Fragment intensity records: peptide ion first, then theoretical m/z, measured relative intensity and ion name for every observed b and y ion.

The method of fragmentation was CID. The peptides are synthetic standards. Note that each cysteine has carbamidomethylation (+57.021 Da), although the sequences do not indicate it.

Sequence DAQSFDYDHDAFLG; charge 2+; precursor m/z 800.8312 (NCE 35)
315.130: 10 b3
336.192: 20 y3
549.230: 10 b5
633.239: 40 b11^2+
659.315: 10 y6
664.257: 30 b6
706.773: 480 b12^2+
707.799: 90 y12^2+
763.315: 999 b13^2+
774.342: 20 y7
937.405: 30 y8
942.348: 10 b8
1052.432: 40 y9
1079.406: 10 b9
1199.500: 20 y10
1265.471: 120 b11
1286.532: 30 y11
1412.539: 310 b12
1414.591: 30 y12

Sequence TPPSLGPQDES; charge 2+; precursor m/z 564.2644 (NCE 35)
199.108: 75 b2
235.092: 62 y2
296.160: 62 b3
350.119: 125 y3
383.193: 550 b4
478.178: 262 y4
496.277: 999 b5
553.298: 362 b6
575.231: 225 y5
632.252: 712 y6
650.351: 87 b7
745.336: 325 y7
778.409: 474 b8
832.368: 50 y8
893.436: 187 b9
929.421: 25 y9
1022.479: 175 b10

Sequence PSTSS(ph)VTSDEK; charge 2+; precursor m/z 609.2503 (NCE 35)
185.092: 30 b2
276.155: 110 y2
286.140: 30 b3
373.172: 40 b4
391.182: 20 y3
423.168: 20 y7^2+
478.214: 100 y4
517.208: 90 y9^2+
540.170: 20 b5
560.724: 999 y10^2+
579.262: 190 y5
678.330: 50 y6
740.286: 20 b7
827.318: 30 b8
845.329: 40 y7
932.361: 30 y8
942.345: 100 b9
1033.409: 40 y9
1071.388: 20 b10
1120.441: 20 y10